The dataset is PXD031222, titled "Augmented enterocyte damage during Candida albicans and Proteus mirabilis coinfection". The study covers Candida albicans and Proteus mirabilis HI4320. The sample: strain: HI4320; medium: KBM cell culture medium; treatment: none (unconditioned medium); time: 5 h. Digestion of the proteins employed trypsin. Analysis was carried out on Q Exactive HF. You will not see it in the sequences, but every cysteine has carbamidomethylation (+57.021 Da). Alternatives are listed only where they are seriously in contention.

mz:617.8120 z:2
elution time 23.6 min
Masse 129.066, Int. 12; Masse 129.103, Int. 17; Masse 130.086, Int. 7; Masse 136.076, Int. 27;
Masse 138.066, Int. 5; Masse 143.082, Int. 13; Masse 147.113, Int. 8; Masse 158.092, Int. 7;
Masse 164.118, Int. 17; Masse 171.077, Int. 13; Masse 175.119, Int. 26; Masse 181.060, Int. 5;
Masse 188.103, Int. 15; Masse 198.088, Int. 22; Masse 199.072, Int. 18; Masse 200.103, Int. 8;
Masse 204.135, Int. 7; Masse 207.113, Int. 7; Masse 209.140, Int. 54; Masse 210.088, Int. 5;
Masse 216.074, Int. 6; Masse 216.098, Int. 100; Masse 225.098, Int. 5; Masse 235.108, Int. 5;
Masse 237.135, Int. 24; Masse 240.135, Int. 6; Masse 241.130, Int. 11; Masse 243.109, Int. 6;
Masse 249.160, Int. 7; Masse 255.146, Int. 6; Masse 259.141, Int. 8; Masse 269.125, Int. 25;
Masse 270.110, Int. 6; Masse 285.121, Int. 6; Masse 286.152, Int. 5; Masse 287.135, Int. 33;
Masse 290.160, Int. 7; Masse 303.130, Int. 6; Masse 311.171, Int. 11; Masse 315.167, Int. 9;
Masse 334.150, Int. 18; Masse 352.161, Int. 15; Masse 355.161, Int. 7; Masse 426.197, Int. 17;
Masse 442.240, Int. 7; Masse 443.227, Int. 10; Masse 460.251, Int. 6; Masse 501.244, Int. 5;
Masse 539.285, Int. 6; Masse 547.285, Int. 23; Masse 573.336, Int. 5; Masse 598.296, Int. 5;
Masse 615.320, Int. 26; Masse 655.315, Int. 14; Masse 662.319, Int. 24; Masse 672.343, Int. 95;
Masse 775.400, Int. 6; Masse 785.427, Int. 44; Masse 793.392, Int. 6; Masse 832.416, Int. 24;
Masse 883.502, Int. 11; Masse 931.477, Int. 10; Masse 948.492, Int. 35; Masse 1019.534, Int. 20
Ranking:
  NTAYIGPNTQR [99%]
Modified residues: none
Mass error: -0.6 ppm
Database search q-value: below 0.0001
Source protein: Xaa-Pro dipeptidase (pepQ, B4EWE3)
Position in protein: 126-136
Species: Proteus mirabilis
Measured neutral mass: 1233.609 Da
Labelled peaks: 175.119 = y1 +R; 615.320 = y5; 672.343 = y6 +G; 785.427 = y7 +I; 948.492 = y8 +Y; 1019.534 = y9 +A; 216.098 = b2 +NT; 287.135 = b3 +A; 158.092 = y1-NH3; 286.152 = y2-NH3; 501.244 = y4-NH3; 598.296 = y5-NH3; 655.315 = y6-NH3; 198.088 = b2-H2O; 199.072 = b2-NH3; 269.125 = b3-H2O; 270.110 = b3-NH3; 188.103 = a2; 259.141 = a3; 207.113 = int(AY-CO); 235.108 = int(AY); 136.076 = immonium Y
Further peaks fit a co-eluting peptide: HVDPAAAIQQGK/2 at m/z 617.83, with 147.113 = y1; 204.135 = y2; 237.135 = b2; 352.161 = b3; 460.251 = y4; 573.336 = y5; 883.502 = y9